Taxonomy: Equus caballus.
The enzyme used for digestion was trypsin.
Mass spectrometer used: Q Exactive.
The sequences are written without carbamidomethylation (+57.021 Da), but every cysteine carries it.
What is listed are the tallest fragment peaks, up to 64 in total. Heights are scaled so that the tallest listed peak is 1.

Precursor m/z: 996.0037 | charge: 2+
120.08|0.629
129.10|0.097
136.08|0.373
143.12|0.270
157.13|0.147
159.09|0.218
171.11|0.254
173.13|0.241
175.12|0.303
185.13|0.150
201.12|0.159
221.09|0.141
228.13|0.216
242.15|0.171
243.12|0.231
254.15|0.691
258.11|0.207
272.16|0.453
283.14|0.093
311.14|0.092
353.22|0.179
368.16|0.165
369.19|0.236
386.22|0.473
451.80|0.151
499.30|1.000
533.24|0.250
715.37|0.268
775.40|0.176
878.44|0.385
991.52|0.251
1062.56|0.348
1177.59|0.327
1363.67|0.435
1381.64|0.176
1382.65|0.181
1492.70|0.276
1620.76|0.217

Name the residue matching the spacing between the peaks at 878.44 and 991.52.
The residue mass of leucine or isoleucine (L/I) is 113.08, which matches the gap of 113.08.

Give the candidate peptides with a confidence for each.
{"GLTVQEWDALYTDLPNR": "near certain"}

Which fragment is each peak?
* 136.08 = Imm-Y
* 143.12 = a2
* 157.13 = internal-AL-CO
* 159.09 = Imm-W
* 171.11 = b2
* 173.13 = internal-TV-CO
* 175.12 = y1
* 185.13 = internal-AL
* 201.12 = internal-TV
* 228.13 = internal-VQ
* 254.15 = b3-H2O
* 258.11 = internal-QE
* 272.16 = b3
* 353.22 = b4-H2O
* 369.19 = y3-NH3
* 386.22 = y3
* 499.30 = y4
* 715.37 = y6
* 878.44 = y7
* 991.52 = y8
* 1062.56 = y9
* 1177.59 = y10
* 1363.67 = y11
* 1492.70 = b13
* 1620.76 = y13

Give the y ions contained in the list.
y1, y3, y4, y6, y7, y8, y9, y10, y11 and y13.

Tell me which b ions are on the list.
b2, b3 and b13.

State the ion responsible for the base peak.
The ion at m/z 499.30 is y4, corresponding to the last 4 residues (LPNR), charge 1+.